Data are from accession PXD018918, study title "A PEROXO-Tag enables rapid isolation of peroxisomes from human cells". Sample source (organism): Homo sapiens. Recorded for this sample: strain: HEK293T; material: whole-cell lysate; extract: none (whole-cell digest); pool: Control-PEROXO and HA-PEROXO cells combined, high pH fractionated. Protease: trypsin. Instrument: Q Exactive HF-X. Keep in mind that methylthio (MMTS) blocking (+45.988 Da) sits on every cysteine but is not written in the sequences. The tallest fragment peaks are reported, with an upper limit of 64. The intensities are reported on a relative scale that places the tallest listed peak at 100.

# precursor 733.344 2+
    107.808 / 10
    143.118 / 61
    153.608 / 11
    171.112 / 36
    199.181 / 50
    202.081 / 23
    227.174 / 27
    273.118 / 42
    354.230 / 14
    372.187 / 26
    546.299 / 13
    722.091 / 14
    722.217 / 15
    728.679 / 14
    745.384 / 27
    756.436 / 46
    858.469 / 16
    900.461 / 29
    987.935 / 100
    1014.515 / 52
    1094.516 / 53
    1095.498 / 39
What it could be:
1. NSAVSCIPTDWVK (confidence 0.90)
Modified residues: only the fixed ones
Theoretical neutral mass: 1464.6741 Da
Matched intensity: 19%
Bonds covered: 5 of 12
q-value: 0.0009
Protein: DNA mismatch repair protein Msh3 (MSH3, P20585)
Residues: 758-770
Neutral mass: 1464.673 Da
Peaks accounted for: 202.081 -> b2 | 273.118 -> b3 | 372.187 -> b4 | 745.384 -> y6 | 858.469 -> y7